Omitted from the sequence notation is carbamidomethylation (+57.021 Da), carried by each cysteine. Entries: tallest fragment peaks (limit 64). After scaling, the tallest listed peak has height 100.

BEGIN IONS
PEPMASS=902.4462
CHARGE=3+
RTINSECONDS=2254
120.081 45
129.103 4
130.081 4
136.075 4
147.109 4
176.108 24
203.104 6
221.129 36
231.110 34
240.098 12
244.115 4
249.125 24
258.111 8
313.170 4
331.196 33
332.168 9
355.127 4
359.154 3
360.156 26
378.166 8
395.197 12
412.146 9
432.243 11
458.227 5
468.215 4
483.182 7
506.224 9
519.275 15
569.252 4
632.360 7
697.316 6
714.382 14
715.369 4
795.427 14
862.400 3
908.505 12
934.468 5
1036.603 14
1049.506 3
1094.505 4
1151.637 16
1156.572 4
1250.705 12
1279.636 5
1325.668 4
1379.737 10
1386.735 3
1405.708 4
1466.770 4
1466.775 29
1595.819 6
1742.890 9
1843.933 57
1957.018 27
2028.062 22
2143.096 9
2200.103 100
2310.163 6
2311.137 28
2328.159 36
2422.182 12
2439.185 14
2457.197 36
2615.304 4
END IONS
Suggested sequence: FTEQGDALTFESEVDKIYLSTPSK (0.99)
Chemical formula: C121H185N27O43; Monoisotopic mass: 2704.3120 Da; Error: +1.8 ppm; Precursor neutral mass: 2704.317 Da
What each peak is:
immonium F 120.081
y1-18 129.103
immonium Y 136.075
a2 221.129
b2-18 231.110
int. EQ-18 240.098
b2 249.125
int. EQ 258.111
y3 331.196
int. TEQ 359.154
b3-18 360.156
b3 378.166
y4 432.243
b4 506.224
y5 519.275
y6 632.360
y7 795.427
b8 862.400
y8 908.505
y9 1036.603
y10 1151.637
y11 1250.705
y23^2 1279.636
y12 1379.737
y13 1466.775
y14 1595.819
y15 1742.890
y16 1843.933
y17 1957.018
y18 2028.062
y19 2143.096
y20 2200.103
y21-18 2310.163
y21-17 2311.137
y21 2328.159
y22-18 2439.185
y22 2457.197

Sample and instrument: In terms of species, the sample is from Cucumis melo var. momordica. Phloem sap EVs purified, processed by automated SP3 on carboxylate magnetic beads, trypsin digested; nanoLC C18 60 min gradient on TripleTOF 6600plus, data-dependent acquisition. Proteins were cut into peptides with trypsin. Note that the instrument was TripleTOF 5600.